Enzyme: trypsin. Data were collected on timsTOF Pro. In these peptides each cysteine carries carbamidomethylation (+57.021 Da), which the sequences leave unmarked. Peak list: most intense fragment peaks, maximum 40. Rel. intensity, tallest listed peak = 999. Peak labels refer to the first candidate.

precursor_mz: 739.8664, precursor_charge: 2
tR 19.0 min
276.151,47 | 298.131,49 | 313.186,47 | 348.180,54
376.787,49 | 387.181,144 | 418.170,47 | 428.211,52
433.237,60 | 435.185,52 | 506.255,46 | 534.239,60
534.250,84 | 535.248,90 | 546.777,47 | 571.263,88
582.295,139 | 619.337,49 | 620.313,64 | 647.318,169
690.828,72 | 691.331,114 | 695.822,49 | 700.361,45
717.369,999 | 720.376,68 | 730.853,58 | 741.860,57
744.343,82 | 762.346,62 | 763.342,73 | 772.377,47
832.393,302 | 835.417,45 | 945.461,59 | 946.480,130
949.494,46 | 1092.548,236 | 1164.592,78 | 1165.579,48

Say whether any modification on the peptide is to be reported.
Modified: yes (deamidation on Q3).

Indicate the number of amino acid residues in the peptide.
Its length is 13 residues.

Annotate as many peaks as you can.
717.37 y6, 832.39 y7, 1092.55 y9, 387.18 b4, 582.30 y10 2+, 571.26 internal PSKEE, 534.25 b5, 744.34 b7-H2O, 620.31 y5, 762.35 b7, 945.46 y8, 730.85 p-H2O 2+, 428.21 internal DPSK, 435.19 internal SQ(+0.98)AF, 298.13 b3-H2O, 546.78 y9 2+, 276.15 y2, 506.26 a5

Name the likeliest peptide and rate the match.
  VSQ(+0.98)AFLDPSKEEK: 0.95